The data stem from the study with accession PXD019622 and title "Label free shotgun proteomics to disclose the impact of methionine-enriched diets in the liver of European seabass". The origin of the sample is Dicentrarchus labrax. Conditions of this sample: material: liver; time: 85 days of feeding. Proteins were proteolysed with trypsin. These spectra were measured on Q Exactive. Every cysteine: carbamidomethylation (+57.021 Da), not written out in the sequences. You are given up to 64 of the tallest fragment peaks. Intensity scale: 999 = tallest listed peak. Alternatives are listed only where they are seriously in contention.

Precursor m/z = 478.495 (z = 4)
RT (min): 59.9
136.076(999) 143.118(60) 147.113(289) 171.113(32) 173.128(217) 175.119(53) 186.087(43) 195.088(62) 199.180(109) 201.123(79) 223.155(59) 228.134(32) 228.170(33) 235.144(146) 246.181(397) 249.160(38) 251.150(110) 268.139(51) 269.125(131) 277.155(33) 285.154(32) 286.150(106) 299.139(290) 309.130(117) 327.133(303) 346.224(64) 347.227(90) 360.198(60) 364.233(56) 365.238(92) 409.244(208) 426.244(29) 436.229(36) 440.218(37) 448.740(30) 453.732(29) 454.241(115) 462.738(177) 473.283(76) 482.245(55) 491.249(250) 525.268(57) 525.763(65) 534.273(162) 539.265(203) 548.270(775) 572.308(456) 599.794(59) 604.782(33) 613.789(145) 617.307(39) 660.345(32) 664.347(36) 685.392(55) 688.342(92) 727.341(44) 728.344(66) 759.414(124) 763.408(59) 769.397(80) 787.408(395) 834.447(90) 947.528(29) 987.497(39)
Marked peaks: 136.08 = imm. Y, 143.12 = AV-CO internal, 147.11 = y1, 171.11 = AV internal, 195.09 = HG internal, 228.17 = y2-H2O, 246.18 = y2, 249.16 = LY-CO internal, 268.14 = b2-H2O, 269.13 = b2-NH3, 277.16 = LY internal, 286.15 = b2, 299.14 = YY-CO internal, 309.13 = HGN internal, 327.13 = YY internal, 409.24 = y3, 426.24 = a4, 436.23 = b4-H2O, 440.22 = LYY internal, 453.73 = b8-H2O++, 454.24 = b4, 462.74 = b8++, 482.25 = b9-H2O++, 491.25 = b9++, 539.27 = b10-H2O++, 548.27 = b10++, 572.31 = y4, 604.78 = b11-H2O++, 613.79 = b11++, 617.31 = b5, 660.35 = a6, 685.39 = y5, 688.34 = b6, 759.41 = a7, 769.40 = b7-H2O, 787.41 = b7, 987.50 = y8
Candidate: ERPAYAVHGNMLYYVK [0.99]
Modified residues: none; Calculated monoisotopic mass: 1909.9509 Da; Explained intensity: 76%; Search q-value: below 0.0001; Protein: Coatomer subunit alpha (copa, A0A8C4DT67); Precursor neutral mass: 1909.951 Da; Order not fixed by the main ion series: E1-R2, P3-A4